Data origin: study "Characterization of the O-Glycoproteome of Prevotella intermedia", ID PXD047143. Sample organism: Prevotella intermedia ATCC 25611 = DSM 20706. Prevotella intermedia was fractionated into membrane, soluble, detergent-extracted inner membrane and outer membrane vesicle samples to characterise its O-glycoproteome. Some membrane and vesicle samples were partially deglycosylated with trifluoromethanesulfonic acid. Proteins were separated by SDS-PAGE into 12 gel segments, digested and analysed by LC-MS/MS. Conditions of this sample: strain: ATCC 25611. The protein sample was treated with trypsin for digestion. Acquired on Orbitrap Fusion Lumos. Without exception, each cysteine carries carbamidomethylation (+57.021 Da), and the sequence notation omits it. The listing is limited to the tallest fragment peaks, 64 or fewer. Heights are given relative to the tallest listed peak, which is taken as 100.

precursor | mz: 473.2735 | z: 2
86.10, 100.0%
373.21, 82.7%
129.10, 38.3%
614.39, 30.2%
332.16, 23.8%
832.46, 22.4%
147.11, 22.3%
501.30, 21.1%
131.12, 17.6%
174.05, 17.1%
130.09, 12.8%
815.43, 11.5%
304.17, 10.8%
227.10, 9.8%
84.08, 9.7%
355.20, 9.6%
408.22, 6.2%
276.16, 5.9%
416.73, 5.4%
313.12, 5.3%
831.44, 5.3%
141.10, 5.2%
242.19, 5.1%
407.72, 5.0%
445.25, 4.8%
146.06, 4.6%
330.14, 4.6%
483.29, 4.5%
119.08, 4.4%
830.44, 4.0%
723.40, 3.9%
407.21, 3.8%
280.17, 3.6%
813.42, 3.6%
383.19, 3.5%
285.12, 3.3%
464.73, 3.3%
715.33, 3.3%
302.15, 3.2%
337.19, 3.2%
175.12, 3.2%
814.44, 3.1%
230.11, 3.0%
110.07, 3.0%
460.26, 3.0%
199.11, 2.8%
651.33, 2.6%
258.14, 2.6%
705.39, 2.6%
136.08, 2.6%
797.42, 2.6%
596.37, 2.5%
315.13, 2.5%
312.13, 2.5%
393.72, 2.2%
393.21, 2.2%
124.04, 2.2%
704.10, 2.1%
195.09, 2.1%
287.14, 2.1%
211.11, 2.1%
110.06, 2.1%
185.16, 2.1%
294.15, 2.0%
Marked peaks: 147.11 [y1]; 276.16 [y2]; 373.21 [y3]; 501.30 [y4]; 614.39 [y5]; 832.46 [y6]; 416.73 [y6²⁺]; 332.16 [b2]; 445.25 [b3]; 129.10 [y1-H2O]; 130.09 [y1-NH3]; 258.14 [y2-H2O]; 355.20 [y3-H2O]; 483.29 [y4-H2O]; 596.37 [y5-H2O]; 815.43 [y6-NH3]; 408.22 [y6-NH3²⁺]; 304.17 [a2]; 199.11 [PE-CO internal]; 227.10 [PE internal]; 242.19 [LK internal]; 460.26 [W(+31.99)LK internal]; 84.08 [immonium K-NH3]; 86.10 [immonium L/I]
First choice: IW(+31.99)LKPEK (strong, 90%)
Modified residues: dioxidation on W2; Intensity explained: 74%; Bond coverage: 6 of 6; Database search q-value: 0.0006; Measured neutral mass: 944.532 Da; Stretches of unproven order: none